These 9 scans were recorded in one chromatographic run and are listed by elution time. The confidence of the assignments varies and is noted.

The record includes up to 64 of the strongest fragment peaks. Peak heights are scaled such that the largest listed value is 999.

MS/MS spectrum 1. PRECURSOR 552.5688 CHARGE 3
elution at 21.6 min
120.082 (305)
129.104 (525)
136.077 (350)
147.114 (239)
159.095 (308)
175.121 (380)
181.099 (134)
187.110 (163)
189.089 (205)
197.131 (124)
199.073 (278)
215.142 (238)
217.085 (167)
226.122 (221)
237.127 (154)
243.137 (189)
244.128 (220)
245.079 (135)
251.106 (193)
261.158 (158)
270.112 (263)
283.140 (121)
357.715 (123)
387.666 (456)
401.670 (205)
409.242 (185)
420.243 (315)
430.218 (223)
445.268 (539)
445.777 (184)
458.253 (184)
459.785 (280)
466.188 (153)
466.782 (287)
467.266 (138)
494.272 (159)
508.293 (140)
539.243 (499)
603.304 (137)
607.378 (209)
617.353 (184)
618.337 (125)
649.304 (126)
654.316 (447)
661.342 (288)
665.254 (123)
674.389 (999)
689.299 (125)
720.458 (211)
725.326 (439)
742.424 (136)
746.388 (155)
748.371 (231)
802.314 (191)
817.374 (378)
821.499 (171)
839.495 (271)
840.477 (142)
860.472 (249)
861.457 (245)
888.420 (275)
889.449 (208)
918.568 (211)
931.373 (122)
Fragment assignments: y1 +R 175.121, y4 +GFC(cam) 539.243, y5 +W 725.326, y10(2+) 689.299, b5 665.254, b6 +H 802.314, b6(2+) 401.670, b7 +E 931.373, b7(2+) 466.188, a2 251.106, imm(F) 120.082, imm(Y) 136.077, imm(W) 159.095
Peptide call: DYDRDHEWGFC(cam)R
Match confidence: 99%
Alternative assignments: none close
Error: +15.9 ppm
Bonds covered: 6 of 11

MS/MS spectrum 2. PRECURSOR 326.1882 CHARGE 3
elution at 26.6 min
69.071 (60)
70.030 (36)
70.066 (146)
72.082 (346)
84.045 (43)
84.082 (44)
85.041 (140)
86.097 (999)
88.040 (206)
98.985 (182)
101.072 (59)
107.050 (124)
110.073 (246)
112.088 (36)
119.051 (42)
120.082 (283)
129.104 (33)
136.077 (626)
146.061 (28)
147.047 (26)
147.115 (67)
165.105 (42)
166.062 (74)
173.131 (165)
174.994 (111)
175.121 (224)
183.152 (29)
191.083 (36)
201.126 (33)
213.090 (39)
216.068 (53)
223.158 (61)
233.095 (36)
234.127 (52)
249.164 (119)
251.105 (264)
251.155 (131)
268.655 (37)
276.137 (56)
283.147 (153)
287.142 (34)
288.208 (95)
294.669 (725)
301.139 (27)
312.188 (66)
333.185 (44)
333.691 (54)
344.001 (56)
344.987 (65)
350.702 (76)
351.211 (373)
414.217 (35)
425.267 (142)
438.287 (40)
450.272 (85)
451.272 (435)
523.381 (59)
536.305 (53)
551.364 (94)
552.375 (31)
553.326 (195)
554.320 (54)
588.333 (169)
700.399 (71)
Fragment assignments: y1 +R 175.121, y3 +LH 425.267, y4 +Q 553.326, y5 +F 700.399, y5(2+) 350.702, y4-NH3 536.305, y4-NH3(2+) 268.655, a2 249.164, imm(Q-NH3) 84.045, imm(L/I) 86.097, imm(Q) 101.072, imm(H) 110.073, imm(R-NH3) 112.088, imm(F) 120.082, imm(Y) 136.077
Peptide call: IYFQLHR
Match confidence: 60%
Alternative assignments: none close

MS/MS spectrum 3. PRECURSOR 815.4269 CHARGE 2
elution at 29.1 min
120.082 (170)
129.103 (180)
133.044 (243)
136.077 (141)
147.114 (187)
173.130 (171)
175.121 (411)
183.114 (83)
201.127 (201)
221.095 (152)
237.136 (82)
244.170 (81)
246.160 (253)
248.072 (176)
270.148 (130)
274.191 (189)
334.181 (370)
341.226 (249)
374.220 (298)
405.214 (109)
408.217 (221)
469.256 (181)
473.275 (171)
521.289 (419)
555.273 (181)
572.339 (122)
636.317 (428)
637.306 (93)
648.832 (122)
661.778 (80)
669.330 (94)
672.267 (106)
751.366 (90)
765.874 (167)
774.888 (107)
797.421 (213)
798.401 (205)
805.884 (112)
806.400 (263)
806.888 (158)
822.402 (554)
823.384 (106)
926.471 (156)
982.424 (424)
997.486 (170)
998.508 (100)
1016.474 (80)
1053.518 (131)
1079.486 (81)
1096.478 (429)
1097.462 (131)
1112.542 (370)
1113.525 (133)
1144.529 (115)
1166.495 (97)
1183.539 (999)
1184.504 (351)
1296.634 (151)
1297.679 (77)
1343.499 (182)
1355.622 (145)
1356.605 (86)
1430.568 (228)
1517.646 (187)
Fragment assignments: y1 +K 147.114, y4 +GQH 469.256, y8 926.471, y10 +DA 1112.542, y12 +LA 1296.634, y12(2+) 648.832, b2 +YG 221.095, b3 +I 334.181, y1-H2O 129.103, parent-H2O(2+) 806.400, parent-NH3(2+) 806.888, imm(Y) 136.077
Peptide call: YGILADATEQVGQHK
Match confidence: 60%
Alternative assignments: none close

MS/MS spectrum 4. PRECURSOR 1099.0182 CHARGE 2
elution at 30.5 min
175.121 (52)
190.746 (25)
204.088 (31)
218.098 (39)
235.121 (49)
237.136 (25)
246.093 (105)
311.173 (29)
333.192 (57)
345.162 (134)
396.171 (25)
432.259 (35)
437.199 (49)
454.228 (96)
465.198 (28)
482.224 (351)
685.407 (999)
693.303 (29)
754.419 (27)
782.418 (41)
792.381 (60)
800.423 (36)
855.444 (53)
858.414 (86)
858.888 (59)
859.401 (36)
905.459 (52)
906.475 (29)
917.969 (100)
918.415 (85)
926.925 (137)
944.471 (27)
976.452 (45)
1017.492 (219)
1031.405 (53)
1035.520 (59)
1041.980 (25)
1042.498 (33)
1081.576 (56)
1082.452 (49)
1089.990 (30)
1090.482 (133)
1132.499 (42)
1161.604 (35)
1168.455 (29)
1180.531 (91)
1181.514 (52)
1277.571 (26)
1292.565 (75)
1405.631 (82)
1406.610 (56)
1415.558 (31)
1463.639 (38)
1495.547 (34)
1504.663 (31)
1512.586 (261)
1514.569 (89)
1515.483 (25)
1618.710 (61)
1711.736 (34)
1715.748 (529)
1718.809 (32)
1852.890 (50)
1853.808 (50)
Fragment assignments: y1 +R 175.121, y3 +GT 333.192, y4 +V 432.259, y7 +GPV 685.407, y8 +N(deam) 800.423, y10 +GC(cam) 1017.492, y11 +D 1132.499, y13 +IC(cam) 1405.631, y14 +V 1504.663, y15 +N 1618.710, y17(2+) +HP 926.925, y18(2+) +V 976.452, y19(2+) +M 1041.980, b2 +NM 246.093, b3 +V 345.162, b4 +H 482.224, b6 +PN 693.303, b7 +V 792.381, b8 +I 905.459, b10 +C(cam)D 1180.531, b13 +GC(cam)N(deam) 1512.586, y8-H2O 782.418, y17-NH3(2+) 918.415, b4-NH3 465.198, b13-NH3 1495.547, a2 218.098, parent-H2O(2+) 1089.990, parent-NH3(2+) 1090.482, int(VH) 237.136, int(PNV) 311.173
Peptide call: NMVHPNVIC(cam)DGC(cam)N(deam)GPVVGTR
Match confidence: 99%
Alternative assignments: none close
Error: +15.7 ppm
Bonds covered: 15 of 19

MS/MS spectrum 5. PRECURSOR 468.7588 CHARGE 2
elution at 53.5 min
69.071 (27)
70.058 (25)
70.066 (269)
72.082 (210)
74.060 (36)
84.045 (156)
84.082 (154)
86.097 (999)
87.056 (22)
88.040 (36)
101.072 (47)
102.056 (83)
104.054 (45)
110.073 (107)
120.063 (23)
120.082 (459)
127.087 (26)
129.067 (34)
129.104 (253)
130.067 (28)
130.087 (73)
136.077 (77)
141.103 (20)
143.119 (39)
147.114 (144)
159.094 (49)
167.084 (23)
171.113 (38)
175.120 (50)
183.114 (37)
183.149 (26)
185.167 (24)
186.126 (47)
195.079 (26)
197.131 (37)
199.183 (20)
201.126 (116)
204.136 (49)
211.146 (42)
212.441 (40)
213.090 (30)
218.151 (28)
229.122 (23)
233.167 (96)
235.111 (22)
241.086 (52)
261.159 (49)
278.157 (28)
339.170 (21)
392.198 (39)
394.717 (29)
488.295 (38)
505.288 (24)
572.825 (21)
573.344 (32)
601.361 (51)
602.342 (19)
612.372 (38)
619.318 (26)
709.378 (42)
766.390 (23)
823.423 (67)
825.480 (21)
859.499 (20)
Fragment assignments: y1 +K 147.114, y2 +G 204.136, y3 +G 261.159, y4 +M 392.198, y5 +I 505.288, y6 +N 619.318, y7 +F 766.390, y8 +G 823.423, b2 +LG 171.113, y1-H2O 129.104, y1-NH3 130.087, y2-H2O 186.126, a2 143.119, imm(K-NH3) 84.082, imm(L/I) 86.097, imm(N) 87.056, imm(M) 104.054, imm(F) 120.082
Peptide call: LGFNIMGGK
Match confidence: 99%
Alternative assignments: none close
Error: +14.1 ppm
Bonds covered: 8 of 8

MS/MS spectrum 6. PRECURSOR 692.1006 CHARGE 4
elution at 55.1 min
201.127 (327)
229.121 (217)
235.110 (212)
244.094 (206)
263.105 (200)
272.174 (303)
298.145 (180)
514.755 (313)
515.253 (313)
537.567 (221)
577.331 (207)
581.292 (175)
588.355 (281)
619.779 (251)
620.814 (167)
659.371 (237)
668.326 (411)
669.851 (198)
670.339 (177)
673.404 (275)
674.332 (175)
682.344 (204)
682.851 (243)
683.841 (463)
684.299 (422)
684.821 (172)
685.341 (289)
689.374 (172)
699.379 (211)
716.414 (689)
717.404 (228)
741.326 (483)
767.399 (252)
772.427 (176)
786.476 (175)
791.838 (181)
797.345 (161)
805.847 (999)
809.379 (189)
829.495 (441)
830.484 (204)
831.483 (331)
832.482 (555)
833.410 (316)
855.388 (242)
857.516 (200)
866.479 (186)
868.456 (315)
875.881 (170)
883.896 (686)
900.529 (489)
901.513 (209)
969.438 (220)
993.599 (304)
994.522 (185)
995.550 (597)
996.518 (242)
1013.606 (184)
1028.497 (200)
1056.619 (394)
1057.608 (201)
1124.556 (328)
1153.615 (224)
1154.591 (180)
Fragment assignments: y4 588.355, y5 +Q 716.414, y6 +I 829.495, y7 +A 900.529, y9 +GV 1056.619, b10(2+) 619.779, b11(2+) +E 684.299, b12(2+) +N 741.326, b13(2+) +E 805.847, b13(3+) 537.567, b14(2+) +V 855.388, b15(2+) +G 883.896, y5-NH3 699.379, b13-NH3(2+) 797.345
Peptide call: HIDC(cam)AHVYQNENEVGVAIQEK(carb)LR
Match confidence: 40%
Alternative assignments: none close

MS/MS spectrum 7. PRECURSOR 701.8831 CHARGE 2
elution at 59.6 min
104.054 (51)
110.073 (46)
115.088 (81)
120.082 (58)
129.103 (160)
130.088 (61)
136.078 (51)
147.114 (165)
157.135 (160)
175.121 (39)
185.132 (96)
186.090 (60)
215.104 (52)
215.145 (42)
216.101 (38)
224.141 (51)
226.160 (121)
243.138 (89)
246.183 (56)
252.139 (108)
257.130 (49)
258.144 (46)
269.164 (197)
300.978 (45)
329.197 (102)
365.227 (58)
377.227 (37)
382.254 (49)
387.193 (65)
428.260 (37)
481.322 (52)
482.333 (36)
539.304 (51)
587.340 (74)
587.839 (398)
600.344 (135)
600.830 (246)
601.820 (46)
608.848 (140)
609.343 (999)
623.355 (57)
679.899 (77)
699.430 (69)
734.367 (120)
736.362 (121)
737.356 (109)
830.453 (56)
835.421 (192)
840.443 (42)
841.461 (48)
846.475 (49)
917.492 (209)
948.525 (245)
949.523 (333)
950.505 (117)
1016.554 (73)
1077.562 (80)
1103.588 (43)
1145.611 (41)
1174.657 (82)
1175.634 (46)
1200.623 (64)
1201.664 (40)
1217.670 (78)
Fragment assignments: y1 +R 175.121, y3 +PG 329.197, y4 +V 428.260, y6 +TA 600.344, y8 +MV 830.453, y9 +S 917.492, y10 +V 1016.554, y11 +E 1145.611, b3 +SGL 258.144, b4 +E 387.193, imm(M) 104.054
Peptide call: SGLEVSMVTAVPGR
Match confidence: 90%
Alternative assignments: none close
Error: +16.4 ppm
Bonds covered: 8 of 13

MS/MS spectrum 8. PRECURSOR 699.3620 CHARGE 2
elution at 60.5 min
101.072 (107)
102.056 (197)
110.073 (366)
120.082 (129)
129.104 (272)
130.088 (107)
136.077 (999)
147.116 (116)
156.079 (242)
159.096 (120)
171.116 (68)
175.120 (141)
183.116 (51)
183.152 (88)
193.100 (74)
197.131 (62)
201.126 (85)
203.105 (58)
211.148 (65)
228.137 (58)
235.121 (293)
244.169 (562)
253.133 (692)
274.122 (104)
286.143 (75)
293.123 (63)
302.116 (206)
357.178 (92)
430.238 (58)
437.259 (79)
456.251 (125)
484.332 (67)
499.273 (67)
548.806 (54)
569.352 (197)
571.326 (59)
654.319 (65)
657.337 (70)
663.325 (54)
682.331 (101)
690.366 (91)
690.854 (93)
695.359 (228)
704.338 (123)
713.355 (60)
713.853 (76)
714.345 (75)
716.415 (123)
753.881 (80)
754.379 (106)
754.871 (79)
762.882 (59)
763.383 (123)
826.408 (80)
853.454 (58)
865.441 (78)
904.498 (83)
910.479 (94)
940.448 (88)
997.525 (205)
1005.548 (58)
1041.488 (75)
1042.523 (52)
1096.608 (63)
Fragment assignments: y1 +R 175.120, y5 569.352, y6 +F 716.415, y7 +H 853.454, y8 +G 910.479, y9 +S 997.525, y9(2+) 499.273, y10 +V 1096.608, y10(2+) 548.806, b2 +DW 302.116, a2 274.122, parent-NH3(2+) 690.854, imm(H) 110.073, imm(F) 120.082
Peptide call: DWVSGHFPSPIR
Match confidence: 99%
Alternative assignments: none close
Error: +14.8 ppm
Bonds covered: 7 of 11

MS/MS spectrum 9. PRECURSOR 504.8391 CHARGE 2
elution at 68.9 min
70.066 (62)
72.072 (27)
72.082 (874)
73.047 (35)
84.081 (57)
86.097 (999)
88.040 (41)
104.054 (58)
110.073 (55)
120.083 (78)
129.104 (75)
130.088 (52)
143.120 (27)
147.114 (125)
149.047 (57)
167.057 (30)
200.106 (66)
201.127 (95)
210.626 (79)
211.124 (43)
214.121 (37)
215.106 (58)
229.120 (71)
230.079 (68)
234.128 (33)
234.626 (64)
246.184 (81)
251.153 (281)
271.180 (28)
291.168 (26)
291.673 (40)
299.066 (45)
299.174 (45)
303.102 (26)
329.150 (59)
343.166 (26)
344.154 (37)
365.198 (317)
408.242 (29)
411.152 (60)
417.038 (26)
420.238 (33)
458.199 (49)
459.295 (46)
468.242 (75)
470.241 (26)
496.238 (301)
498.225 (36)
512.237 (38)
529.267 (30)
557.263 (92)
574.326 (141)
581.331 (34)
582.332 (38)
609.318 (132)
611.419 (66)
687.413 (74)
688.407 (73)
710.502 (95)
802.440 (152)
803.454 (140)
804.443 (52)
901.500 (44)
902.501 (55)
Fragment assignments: -
Peptide call: none found

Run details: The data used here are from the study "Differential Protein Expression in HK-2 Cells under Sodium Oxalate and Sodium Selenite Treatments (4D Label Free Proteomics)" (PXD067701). Species sampled: Homo sapiens. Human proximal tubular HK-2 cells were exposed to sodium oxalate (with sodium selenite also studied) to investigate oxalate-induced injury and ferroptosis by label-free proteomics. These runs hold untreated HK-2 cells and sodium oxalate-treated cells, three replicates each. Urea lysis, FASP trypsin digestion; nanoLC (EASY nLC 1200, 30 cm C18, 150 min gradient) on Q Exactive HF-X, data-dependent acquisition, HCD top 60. Conditions of this sample: strain: HK-2; material: cells. Proteins were cut into peptides with trypsin. The fragmentation method was HCD.